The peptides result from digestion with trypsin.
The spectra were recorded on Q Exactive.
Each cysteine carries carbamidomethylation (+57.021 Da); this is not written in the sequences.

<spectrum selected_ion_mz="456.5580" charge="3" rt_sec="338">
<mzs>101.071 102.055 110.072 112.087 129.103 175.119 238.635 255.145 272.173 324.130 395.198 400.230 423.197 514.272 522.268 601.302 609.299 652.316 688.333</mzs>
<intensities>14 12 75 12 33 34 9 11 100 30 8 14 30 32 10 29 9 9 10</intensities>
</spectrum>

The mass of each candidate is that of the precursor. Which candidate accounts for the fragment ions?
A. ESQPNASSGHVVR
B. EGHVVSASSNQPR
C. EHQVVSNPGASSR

B fits best. Matched b and y ions stand at 1 for A, 10 for B and 2 for C.

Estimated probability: 99%
Fragment matches:
ion	m/z
imm Q	101.071
a1+	102.055
imm H	110.072
imm R-NH3	112.087
y1+	175.119
y2-NH3+	255.145
y2+	272.173
b3+	324.130
y3+	400.230
b4+	423.197
y4+	514.272
b5+	522.268
y5+	601.302
b6+	609.299
y6+	688.333